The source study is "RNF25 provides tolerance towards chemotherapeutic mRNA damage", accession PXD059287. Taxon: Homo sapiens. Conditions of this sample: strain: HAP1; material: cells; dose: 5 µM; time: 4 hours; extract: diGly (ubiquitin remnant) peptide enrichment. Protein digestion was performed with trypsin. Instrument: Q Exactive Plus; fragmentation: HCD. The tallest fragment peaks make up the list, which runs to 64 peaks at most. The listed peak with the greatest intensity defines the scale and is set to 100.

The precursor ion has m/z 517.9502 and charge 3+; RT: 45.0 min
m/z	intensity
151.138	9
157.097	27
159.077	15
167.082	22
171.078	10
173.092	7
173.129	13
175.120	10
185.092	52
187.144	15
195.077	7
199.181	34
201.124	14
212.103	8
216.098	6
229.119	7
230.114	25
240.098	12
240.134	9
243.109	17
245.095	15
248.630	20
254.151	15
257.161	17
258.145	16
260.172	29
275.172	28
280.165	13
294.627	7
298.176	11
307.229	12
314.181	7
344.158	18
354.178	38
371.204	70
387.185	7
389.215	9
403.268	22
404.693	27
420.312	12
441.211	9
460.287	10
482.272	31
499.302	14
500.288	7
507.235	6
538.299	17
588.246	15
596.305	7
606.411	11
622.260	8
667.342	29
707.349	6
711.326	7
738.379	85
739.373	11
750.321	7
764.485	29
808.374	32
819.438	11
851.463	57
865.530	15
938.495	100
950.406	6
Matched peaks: 151.138 -> y1+ +K(+4); 307.229 -> y3+ +GV; 420.312 -> y4+ +L; 606.411 -> y6+ +SV; 764.485 -> y8+ +GT; 865.530 -> y9+ +T; 230.114 -> b2+ +TQ; 344.158 -> b3+ +N; 441.211 -> b4+ +P; 588.246 -> b5+ +M(ox); 212.103 -> b2-H2O+
Rank 1: TQNPM(ox)VTGTSVLGVK(+4) (confidence 0.90)
Formula: C65H110[2H]4N18O23S
Calculated mass: 1550.8276 Da
Mass error: +0.8 ppm
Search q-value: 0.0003
From protein: Proteasome subunit beta type-4 (PSMB4, P28070)
Protein positions: 46-60
Taxon: Homo sapiens
Order not fixed by the main ion series: T1-Q2, G8-T9, S10-V11, G13-V14